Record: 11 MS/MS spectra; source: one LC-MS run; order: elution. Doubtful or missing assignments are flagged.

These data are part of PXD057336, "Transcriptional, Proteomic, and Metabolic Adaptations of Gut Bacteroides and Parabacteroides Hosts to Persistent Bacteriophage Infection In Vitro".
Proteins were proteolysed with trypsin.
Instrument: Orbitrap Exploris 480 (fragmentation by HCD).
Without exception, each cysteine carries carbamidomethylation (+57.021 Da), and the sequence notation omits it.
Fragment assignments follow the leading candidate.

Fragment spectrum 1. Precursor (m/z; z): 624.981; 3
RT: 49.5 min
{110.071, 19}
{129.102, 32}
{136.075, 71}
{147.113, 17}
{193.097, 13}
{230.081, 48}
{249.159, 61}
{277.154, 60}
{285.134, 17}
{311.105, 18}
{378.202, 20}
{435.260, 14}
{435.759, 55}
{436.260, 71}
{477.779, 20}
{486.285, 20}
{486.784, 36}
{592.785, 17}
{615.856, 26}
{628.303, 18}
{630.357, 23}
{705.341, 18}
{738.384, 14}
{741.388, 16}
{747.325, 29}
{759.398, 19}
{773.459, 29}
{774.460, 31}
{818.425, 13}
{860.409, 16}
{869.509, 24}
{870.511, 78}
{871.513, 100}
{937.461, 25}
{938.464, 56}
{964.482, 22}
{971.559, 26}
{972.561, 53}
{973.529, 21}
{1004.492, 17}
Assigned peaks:
mz,ion
129.102,y1-H2O
147.113,y1
628.303,b5
705.341,y6
741.388,b6
818.425,y7
1004.492,y9
Proposed sequence: QRVEDLQDALDDEKAK
ID confidence: 0.90
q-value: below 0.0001

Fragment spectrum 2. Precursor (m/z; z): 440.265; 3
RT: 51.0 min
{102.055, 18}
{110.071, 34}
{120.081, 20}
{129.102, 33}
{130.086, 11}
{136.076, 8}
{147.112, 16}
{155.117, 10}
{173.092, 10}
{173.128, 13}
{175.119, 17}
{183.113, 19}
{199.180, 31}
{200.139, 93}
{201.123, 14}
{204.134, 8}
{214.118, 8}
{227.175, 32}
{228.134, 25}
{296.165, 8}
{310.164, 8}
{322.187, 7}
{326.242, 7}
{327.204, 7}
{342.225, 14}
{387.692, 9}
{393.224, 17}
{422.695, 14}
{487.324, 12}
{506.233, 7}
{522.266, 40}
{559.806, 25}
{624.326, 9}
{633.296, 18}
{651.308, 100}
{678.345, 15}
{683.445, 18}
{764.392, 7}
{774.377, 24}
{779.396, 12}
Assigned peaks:
mz,ion
102.055,immonium E
110.071,immonium H
120.081,b2-H2O^2
129.102,y1-H2O
130.086,y1-NH3
147.112,y1
310.164,b5-NH3^2
342.225,y6^2
487.324,y4
506.233,b4-NH3
683.445,y6
Proposed sequence: QKHELPVNLLK
ID confidence: 0.90
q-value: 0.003
Probably co-isolated: NLEEAFR [z=2] - y1 175.119, b2 228.134, y2 322.187, y3 393.224, y4 522.266, y5 651.308, y6 764.392

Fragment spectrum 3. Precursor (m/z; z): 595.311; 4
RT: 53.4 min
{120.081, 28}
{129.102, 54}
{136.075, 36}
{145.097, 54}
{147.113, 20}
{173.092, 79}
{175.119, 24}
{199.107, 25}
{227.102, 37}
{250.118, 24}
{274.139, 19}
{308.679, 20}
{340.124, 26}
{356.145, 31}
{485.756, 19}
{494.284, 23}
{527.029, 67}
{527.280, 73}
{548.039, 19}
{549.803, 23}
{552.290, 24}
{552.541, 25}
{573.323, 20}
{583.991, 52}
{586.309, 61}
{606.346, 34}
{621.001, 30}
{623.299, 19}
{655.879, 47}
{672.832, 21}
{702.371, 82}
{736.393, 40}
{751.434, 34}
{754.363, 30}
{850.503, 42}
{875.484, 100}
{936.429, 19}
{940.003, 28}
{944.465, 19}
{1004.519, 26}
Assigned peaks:
mz,ion
145.097,a2
173.092,b2
175.119,y1
199.107,int(TP)
227.102,int(PE)
274.139,b3
356.145,int(PEE)
485.756,y9^2
527.029,y19^4
527.280,y19^4 iso1
549.803,y10^2
552.290,y20^4
552.541,y20^4 iso1
583.991,y16^3
606.346,y11^2
655.879,y12^2
702.371,y19^3
875.484,y16^2
940.003,y17^2
1004.519,y18^2
Proposed sequence: TATPEEPDQVVIKGVREEGPAR
ID confidence: 0.90
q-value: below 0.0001

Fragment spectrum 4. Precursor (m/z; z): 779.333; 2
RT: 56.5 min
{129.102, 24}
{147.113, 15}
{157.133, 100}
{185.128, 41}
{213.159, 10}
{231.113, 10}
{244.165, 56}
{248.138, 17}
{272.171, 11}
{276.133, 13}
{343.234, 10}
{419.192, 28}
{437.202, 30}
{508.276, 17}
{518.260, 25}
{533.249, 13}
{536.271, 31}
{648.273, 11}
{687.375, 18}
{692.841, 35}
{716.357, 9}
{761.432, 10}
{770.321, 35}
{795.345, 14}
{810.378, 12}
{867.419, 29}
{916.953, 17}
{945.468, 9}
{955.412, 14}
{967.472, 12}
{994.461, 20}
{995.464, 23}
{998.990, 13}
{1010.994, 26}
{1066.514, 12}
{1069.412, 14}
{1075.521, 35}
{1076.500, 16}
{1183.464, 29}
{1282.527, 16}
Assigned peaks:
mz,ion
248.138,a2
272.171,y2
276.133,b2
533.249,y4
648.273,y5
770.321,precursor-H2O^2
795.345,y6
1069.412,y8
1183.464,y9
1282.527,y10
Proposed sequence: QFVNNCFDTCPR
ID confidence: 0.99
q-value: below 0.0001

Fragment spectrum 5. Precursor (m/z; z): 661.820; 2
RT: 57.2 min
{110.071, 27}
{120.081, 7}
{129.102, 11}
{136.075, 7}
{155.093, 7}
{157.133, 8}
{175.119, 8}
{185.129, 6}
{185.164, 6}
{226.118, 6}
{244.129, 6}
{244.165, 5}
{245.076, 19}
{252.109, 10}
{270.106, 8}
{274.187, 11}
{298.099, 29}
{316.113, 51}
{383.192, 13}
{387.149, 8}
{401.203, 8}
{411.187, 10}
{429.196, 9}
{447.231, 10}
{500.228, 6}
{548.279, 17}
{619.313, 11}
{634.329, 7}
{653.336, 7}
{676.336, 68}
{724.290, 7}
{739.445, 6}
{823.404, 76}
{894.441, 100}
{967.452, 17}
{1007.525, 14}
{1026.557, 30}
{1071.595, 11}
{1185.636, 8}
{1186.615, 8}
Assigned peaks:
mz,ion
120.081,immonium F
157.133,int(AI-CO)
175.119,y1
185.129,int(AI)
245.076,b2
298.099,b3-H2O
316.113,b3
401.203,a4
411.187,b4-H2O
429.196,b4
447.231,y5
548.279,y6
619.313,y7
676.336,y8
823.404,y9
894.441,y10
1007.525,y11
Proposed sequence: EDAIAFGATGGTGR
ID confidence: 0.99
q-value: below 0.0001
Source protein: NADH-quinone oxidoreductase subunit C/D (nuoC, A0A139LF02)
Taxon: Bacteroides intestinalis

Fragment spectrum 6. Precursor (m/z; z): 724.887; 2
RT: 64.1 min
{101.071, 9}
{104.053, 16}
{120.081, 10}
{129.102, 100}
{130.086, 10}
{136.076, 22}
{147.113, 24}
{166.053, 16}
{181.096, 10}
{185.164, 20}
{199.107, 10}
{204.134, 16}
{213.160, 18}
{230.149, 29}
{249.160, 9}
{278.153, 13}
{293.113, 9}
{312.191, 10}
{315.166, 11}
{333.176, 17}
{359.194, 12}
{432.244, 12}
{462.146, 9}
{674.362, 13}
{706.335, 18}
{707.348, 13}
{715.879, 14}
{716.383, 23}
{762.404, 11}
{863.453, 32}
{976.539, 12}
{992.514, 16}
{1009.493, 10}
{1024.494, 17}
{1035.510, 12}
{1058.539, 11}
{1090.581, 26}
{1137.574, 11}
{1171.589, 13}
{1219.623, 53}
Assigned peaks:
mz,ion
104.053,immonium M
129.102,y1-H2O
130.086,y1-NH3
147.113,y1
230.149,b2
278.153,y2
359.194,b3
674.362,y11^2
715.879,precursor-H2O^2
716.383,precursor-H2O^2 iso1
762.404,y6
863.453,y7
976.539,y8
1058.539,b9
1090.581,y9
1219.623,y10
Proposed sequence: TKENLTLEELMK
ID confidence: 0.99
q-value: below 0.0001

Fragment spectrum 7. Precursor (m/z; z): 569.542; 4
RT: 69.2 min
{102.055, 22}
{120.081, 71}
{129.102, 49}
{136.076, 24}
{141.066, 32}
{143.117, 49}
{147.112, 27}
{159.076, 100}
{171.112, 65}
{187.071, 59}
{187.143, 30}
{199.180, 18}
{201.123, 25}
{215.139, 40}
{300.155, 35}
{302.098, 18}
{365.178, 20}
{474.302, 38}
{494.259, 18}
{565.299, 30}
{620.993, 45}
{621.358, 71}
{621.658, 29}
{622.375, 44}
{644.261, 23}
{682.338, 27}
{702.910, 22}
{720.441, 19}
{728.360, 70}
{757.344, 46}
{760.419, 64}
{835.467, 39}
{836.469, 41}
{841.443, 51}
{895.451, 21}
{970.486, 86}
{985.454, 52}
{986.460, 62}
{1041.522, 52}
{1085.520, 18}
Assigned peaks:
mz,ion
102.055,immonium E
129.102,y1-H2O
136.076,immonium Y
147.112,y1
159.076,a2
187.071,b2
201.123,y2-NH3
302.098,b3
620.993,y16^3
Proposed sequence: GEDLPQYIKDHPIYYAGPAK
ID confidence: 0.60
Probably co-isolated: DADGREILDVFAQKK [z=3] - y4 474.302, b6 644.261, y6 720.441, b7 757.344, y7 835.467, b9 985.454

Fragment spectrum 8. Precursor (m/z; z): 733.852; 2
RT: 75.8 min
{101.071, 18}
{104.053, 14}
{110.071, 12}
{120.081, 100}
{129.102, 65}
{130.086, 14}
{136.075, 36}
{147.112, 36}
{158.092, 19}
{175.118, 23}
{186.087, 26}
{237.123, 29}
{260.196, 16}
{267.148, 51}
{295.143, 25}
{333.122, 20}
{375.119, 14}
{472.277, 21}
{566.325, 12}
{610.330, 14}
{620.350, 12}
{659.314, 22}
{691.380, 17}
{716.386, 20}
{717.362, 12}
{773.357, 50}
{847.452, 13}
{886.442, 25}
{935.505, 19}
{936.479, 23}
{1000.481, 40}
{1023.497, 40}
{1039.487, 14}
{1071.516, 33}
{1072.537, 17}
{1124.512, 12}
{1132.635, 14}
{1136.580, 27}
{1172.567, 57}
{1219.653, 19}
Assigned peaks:
mz,ion
120.081,immonium F
136.075,immonium Y
158.092,y1-NH3
175.118,y1
267.148,a2
295.143,b2
659.314,y5
773.357,y6
886.442,y7
1000.481,y8
1071.516,y9
1172.567,y10
Proposed sequence: FFTANLNGYYTR
ID confidence: 0.90
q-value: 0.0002
Probably co-isolated: NAM(ox)LSNMACSLIK [z=2] - y1 147.112, b2 186.087, y2 260.196, b3 333.122, y6 691.380, y9 1023.497, y10 1136.580

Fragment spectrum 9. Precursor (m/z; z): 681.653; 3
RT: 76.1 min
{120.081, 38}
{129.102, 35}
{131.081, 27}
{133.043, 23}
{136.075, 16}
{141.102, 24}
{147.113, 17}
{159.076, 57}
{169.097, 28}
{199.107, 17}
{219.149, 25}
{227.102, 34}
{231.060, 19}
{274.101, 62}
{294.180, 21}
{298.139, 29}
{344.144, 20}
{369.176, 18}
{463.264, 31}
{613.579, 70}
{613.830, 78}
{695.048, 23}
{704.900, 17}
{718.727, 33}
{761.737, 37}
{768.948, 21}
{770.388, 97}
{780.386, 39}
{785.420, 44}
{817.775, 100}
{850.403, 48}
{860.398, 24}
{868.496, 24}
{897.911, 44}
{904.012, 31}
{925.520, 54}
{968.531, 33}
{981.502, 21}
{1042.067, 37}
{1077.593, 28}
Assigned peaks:
mz,ion
120.081,immonium F
129.102,y1-H2O
133.043,immonium C(cam)
136.075,immonium Y
147.113,y1
231.060,b2
294.180,y2
344.144,b3
770.388,y13^2
850.403,y14^2
Proposed sequence: DDICPGEDKELYNTVFK
ID confidence: 0.90
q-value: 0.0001
Source protein: Lysine--tRNA ligase (lysS, A0A139KNT0)
Taxon: Bacteroides intestinalis

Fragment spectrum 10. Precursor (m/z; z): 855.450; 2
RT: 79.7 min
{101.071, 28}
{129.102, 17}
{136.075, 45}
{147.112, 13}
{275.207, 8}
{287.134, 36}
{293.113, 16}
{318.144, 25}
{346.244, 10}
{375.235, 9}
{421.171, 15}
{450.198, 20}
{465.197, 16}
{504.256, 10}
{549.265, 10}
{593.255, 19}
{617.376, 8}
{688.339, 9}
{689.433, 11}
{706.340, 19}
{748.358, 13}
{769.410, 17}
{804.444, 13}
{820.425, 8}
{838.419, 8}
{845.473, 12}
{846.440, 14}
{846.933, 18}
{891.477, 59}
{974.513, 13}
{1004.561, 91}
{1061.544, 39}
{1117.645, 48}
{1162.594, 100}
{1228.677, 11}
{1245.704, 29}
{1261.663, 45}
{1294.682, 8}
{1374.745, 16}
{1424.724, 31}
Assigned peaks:
mz,ion
101.071,immonium Q
129.102,y1-H2O
136.075,immonium Y
147.112,y1
275.207,y2
293.113,int(YE)
318.144,b3-H2O
346.244,y3
421.171,int(YEQ)
465.197,b4
593.255,b5
706.340,b6
769.410,y13^2
804.444,y7
846.440,precursor-H2O^2
846.933,precursor-NH3^2
891.477,y8
1004.561,y9
1117.645,y10
1228.677,y11-NH3
1245.704,y11
1374.745,y12
Proposed sequence: ATYEQILSDLTEAKK
ID confidence: 0.99
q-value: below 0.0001

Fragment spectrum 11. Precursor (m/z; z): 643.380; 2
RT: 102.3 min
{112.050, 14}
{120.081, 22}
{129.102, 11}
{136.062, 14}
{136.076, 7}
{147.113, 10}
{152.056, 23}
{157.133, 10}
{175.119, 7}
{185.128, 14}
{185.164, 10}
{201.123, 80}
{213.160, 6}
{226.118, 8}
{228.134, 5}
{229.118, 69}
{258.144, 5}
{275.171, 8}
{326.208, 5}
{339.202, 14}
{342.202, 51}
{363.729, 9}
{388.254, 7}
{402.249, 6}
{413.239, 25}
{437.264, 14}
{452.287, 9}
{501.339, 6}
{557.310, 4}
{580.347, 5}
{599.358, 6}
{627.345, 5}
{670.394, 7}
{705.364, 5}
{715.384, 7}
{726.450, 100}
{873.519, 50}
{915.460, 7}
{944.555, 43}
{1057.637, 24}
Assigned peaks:
mz,ion
120.081,immonium F
129.102,y1-H2O
147.113,y1
157.133,int(LA-CO)
185.128,int(LA)
201.123,a2
226.118,int(PQ)
229.118,b2
258.144,y2-NH3
275.171,y2
339.202,int(PQL)
342.202,b3
363.729,y6^2
388.254,y3
413.239,b4
437.264,y7^2
452.287,int(PQLI)
501.339,y4
580.347,int(PQLIQ)
726.450,y6
873.519,y7
944.555,y8
1057.637,y9
Proposed sequence: DILAFPQLIQK
ID confidence: 0.99
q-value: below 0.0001
Source protein: Endonuclease MutS2 (mutS2, A0A412XQ18)
Taxon: Bacteroides intestinalis